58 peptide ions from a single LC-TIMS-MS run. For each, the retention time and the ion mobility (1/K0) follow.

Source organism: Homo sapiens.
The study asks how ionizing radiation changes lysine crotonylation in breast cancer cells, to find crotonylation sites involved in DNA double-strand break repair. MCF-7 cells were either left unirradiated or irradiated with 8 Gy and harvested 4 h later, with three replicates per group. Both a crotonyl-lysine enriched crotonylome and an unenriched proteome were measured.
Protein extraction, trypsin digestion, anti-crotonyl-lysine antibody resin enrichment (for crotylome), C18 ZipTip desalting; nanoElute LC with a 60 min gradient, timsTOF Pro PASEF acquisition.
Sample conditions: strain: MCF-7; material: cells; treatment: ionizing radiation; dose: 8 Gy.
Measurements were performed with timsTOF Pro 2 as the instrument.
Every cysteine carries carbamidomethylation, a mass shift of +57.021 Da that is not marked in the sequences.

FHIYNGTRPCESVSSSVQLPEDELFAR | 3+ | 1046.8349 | 58.1 min | 1.048
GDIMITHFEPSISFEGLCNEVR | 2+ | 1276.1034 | 72.7 min | 1.331
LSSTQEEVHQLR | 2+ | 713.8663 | 7.9 min | 1.036
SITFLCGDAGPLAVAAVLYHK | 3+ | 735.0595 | 79.7 min | 1.045
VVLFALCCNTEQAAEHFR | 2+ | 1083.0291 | 54.1 min | 1.308
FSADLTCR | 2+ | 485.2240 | 15.7 min | 0.831
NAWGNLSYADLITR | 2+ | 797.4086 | 62.1 min | 1.074
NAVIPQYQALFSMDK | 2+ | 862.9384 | 64.5 min | 1.110
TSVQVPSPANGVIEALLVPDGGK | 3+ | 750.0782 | 79.6 min | 1.009
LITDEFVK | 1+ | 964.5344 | 35.3 min | 1.163
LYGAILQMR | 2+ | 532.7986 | 40.6 min | 0.895
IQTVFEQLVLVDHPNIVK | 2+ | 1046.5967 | 68.2 min | 1.304
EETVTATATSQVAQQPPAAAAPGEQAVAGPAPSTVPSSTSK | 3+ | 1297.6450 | 40.2 min | 1.165
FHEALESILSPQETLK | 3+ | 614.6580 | 50.4 min | 0.884
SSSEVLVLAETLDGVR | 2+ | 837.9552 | 72.7 min | 1.145
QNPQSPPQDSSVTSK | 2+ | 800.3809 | 6.2 min | 1.038
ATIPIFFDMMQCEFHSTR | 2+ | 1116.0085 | 78.8 min | 1.341
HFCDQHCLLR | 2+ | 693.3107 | 8.5 min | 0.991
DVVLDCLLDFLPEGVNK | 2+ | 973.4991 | 87.9 min | 1.173
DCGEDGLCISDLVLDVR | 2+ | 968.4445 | 78.2 min | 1.181
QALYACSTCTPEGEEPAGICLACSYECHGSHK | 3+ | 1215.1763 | 37.9 min | 1.139
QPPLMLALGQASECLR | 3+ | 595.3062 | 68.3 min | 0.920
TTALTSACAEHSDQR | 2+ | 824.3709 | 6.0 min | 1.137
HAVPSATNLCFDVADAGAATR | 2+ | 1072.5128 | 39.8 min | 1.265
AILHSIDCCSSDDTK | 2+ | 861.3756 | 12.8 min | 1.093
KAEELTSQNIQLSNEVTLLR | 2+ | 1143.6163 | 50.3 min | 1.259
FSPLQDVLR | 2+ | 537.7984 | 49.2 min | 0.881
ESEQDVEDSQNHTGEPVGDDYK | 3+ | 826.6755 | 12.0 min | 0.929
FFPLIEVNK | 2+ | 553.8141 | 55.5 min | 0.888
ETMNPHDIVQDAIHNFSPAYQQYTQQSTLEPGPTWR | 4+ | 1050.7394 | 76.3 min | 0.959
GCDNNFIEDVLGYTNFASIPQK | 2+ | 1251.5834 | 83.9 min | 1.308
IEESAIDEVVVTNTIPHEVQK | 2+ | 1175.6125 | 49.2 min | 1.354
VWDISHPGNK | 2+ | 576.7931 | 12.4 min | 0.896
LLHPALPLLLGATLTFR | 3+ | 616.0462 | 81.5 min | 0.871
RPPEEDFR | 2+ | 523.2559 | 6.0 min | 0.861
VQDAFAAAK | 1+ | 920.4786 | 8.8 min | 1.091
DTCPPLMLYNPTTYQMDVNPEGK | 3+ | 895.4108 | 71.1 min | 1.007
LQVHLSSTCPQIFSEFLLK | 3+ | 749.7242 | 74.3 min | 0.935
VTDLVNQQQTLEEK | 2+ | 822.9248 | 22.3 min | 1.061
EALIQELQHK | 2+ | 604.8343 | 22.0 min | 0.929
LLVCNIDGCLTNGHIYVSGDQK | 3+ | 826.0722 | 49.9 min | 0.966
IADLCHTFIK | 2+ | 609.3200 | 28.6 min | 0.941
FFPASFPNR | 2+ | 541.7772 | 36.7 min | 0.860
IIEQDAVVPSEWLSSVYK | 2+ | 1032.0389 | 73.9 min | 1.200
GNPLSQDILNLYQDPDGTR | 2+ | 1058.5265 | 65.9 min | 1.204
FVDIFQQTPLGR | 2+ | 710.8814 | 62.3 min | 0.992
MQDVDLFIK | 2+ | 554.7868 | 45.3 min | 0.888
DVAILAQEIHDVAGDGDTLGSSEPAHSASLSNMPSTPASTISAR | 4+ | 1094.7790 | 69.2 min | 1.246
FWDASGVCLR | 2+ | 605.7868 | 41.2 min | 0.928
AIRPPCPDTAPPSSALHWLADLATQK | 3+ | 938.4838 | 70.4 min | 1.068
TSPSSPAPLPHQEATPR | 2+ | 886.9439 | 11.1 min | 1.080
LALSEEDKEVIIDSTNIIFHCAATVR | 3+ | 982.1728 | 77.6 min | 1.209
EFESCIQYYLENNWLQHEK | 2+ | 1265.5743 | 72.9 min | 1.314
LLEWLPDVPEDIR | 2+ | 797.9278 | 76.0 min | 1.079
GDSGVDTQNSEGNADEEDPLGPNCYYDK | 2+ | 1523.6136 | 34.9 min | 1.344
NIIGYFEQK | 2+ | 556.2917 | 39.5 min | 0.886
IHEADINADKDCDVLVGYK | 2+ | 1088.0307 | 26.9 min | 1.227
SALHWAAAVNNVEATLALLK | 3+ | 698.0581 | 79.3 min | 1.010